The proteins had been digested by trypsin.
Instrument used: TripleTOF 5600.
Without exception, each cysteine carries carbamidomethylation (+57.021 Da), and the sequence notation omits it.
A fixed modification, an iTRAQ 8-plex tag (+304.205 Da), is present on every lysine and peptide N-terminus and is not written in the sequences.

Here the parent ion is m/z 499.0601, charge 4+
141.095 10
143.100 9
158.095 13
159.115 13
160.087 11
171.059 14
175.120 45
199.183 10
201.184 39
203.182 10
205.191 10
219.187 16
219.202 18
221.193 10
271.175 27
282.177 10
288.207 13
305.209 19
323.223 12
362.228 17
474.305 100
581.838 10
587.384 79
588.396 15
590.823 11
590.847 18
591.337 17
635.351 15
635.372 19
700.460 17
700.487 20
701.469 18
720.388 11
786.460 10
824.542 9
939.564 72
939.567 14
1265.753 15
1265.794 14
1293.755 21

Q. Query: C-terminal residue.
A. Arginine (R)

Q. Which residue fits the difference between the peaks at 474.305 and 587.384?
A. Gap of 113.079 observed, consistent with residue mass 113.084 for leucine or isoleucine (L/I).

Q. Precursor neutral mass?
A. Taking the proton mass 1.00728 off the m/z and then multiplying by 4 gives 1992.211 Da.

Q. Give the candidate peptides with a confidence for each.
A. SKDPSGLLISVIR
Estimated confidence: firm

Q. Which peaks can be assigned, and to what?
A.
ion	m/z
y1-NH3	158.095
y1	175.120
y2-NH3	271.175
y2	288.207
cleaved tag	305.209
y4	474.305
b6-H2O²⁺	581.838
y5	587.384
b6²⁺	590.847
y6	700.460
b2	824.542
b3	939.567
b7	1293.755

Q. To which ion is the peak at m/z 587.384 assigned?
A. The signal at m/z 587.384 is annotated y5: the last 5 residues (ISVIR), charge 1+.

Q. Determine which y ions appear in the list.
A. y1, y2, y4, y5 and y6.

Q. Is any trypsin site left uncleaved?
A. Yes: after K2 (1 in all).